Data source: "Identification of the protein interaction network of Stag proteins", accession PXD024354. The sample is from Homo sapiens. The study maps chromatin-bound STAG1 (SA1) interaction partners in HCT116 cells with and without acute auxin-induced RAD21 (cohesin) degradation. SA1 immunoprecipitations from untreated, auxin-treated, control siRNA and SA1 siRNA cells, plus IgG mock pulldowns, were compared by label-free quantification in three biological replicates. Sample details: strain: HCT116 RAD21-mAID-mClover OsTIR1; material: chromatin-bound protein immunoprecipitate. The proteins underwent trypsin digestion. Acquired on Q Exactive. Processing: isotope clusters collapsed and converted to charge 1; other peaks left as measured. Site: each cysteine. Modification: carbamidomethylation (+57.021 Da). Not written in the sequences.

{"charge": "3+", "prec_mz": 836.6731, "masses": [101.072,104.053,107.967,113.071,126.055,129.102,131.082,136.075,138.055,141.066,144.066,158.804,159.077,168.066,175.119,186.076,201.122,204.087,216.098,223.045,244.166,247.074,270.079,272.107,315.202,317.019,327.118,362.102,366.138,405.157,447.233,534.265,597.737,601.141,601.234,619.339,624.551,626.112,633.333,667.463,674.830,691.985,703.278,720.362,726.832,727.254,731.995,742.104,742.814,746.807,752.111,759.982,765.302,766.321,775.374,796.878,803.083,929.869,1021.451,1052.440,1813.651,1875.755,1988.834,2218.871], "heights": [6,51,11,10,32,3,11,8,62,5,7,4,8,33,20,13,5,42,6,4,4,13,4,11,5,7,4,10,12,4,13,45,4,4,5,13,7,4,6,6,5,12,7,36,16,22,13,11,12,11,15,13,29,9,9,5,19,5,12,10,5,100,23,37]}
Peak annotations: y1 +R 175.119, y4 +GSQ 447.233, y5 +S 534.265, y6 +V 633.333, y7 +S 720.362, y10 +GED 1021.451, y15 2+ 766.321, y18 +SQE 1875.755, y19 +I 1988.834, y20 2+ +D 1052.440, y21 +D 2218.871, b2 +GT 159.077, y18-NH3 2+ 929.869, b2-H2O 141.066, b3-H2O 272.107, a2 131.082, internal IS 201.122, internal SQ 216.098, internal MD 247.074, internal MDD 362.102, immonium Q 101.072, immonium M 104.053
Match: GTMDDISQEEGSSQGEDSVSGSQR and a sodium ion in place of a proton (+21.982 Da), position not fixed by the fragments
Estimated probability: 90%
Other candidates: none in contention
From protein: Structural maintenance of chromosomes protein 1A (SMC1A, Q14683) | Residues: 945-968 | Protein's organism: Homo sapiens | Precursor neutral mass: 2506.997 Da